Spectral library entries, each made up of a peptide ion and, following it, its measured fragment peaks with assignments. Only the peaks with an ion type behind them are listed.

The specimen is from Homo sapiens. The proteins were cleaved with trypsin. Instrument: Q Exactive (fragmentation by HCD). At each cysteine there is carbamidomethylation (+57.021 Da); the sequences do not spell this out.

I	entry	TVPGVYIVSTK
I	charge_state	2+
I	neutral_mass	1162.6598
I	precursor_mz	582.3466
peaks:
84.082 ... 8 immonium K-NH3
86.097 ... 100 immonium L/I
129.103 ... 16 y1-H2O+
130.088 ... 5 y1-NH3+
136.077 ... 16 immonium Y
147.115 ... 15 y1+
155.084 ... 9 internal PG
157.100 ... 9 internal GV
169.136 ... 4 internal VP-CO
173.130 ... 25 a2+
183.115 ... 4 b2-H2O+
197.131 ... 4 internal VP
201.126 ... 16 b2+
254.155 ... 5 internal VPG
417.215 ... 4 internal PGVY
482.286 ... 27 y9++
710.419 ... 7 y6+
866.510 ... 9 y8+
963.555 ... 10 y9+
Assignment confidence: 99%

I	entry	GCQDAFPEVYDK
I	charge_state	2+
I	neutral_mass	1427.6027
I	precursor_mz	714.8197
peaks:
101.072 ... 59 immonium Q
120.082 ... 36 immonium F
129.104 ... 54 y1-H2O+
133.044 ... 15 immonium C(cam)
136.077 ... 100 immonium Y
147.114 ... 30 y1+
190.067 ... 13 a2+
218.062 ... 27 b2+
326.176 ... 16 internal PEV
425.208 ... 27 y3+
524.275 ... 13 y4+
750.374 ... 76 y6+
968.470 ... 16 y8+
Assignment confidence: 99%

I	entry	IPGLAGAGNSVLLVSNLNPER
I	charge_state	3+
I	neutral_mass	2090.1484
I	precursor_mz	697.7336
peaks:
175.121 ... 17 y1+
401.220 ... 32 y3+
515.266 ... 33 y4+
628.344 ... 18 y5+
742.391 ... 32 y6+
820.454 ... 23 y16++
829.427 ... 100 y7+
838.449 ... 23 b10+
919.501 ... 19 b11-H2O+
920.484 ... 16 b11-NH3+
928.496 ... 63 y8+
1041.582 ... 31 y9+
1050.609 ... 48 b12+
1154.671 ... 23 y10+
Assignment confidence: 99%